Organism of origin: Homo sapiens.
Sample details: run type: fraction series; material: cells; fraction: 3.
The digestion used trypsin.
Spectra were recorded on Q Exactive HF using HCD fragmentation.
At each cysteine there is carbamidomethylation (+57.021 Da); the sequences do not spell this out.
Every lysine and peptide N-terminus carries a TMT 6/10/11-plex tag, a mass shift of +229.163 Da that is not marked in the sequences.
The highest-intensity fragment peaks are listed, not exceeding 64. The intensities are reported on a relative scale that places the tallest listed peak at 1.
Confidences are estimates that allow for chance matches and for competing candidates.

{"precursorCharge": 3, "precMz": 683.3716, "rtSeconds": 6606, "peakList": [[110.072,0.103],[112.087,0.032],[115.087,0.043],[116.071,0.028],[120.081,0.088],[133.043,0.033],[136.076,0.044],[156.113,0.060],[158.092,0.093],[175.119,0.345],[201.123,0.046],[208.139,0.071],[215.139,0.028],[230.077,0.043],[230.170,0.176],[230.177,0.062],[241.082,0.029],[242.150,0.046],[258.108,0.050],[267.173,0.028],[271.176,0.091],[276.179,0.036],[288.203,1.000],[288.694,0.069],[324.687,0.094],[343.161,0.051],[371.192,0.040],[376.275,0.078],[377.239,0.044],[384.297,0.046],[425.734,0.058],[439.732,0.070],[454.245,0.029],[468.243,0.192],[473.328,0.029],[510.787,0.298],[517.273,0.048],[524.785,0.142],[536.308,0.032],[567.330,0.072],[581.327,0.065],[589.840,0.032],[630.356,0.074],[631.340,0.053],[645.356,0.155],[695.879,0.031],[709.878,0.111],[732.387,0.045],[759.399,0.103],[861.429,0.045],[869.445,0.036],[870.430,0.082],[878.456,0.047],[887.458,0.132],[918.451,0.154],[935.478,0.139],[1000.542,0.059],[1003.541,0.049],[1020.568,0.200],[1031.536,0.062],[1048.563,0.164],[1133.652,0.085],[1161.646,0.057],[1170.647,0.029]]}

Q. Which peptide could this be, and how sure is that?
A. FRDTEGLIQEINDLR 99%

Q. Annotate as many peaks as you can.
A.
mz,ion
112.087,imm R-NH3
120.081,imm F
158.092,y1-NH3
175.119,y1
230.077,int(ND)
230.170,intact tag
242.150,int(IQ)
258.108,int(QE)
267.173,b2++
271.176,y2-NH3
288.203,y2
324.687,b3++
343.161,int(IND)
371.192,int(IQE)
377.239,b1
439.732,b5++
468.243,b6++
517.273,y4
524.785,b7++
581.327,b8++
630.356,y5
631.340,b3-NH3
645.356,b9++
709.878,b10++
732.387,b4-NH3
759.399,y6
861.429,b5-NH3
869.445,y7-H2O
870.430,y7-NH3
878.456,b5
887.458,y7
918.451,b6-NH3
935.478,b6
1000.542,y8
1020.568,a7
1031.536,b7-NH3
1048.563,b7
1133.652,a8
1161.646,b8
1170.647,y10

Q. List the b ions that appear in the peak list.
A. b1, b2, b3, b5, b6, b7, b8, b9 and b10.

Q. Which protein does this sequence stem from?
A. Liprin-beta-1 (PPFIBP1, Q86W92), residues 197 to 211.

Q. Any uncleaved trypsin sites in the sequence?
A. 1 altogether: after R2.

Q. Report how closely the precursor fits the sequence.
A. Taking 683.3706 as the calculated m/z, the error equals +1.4 ppm.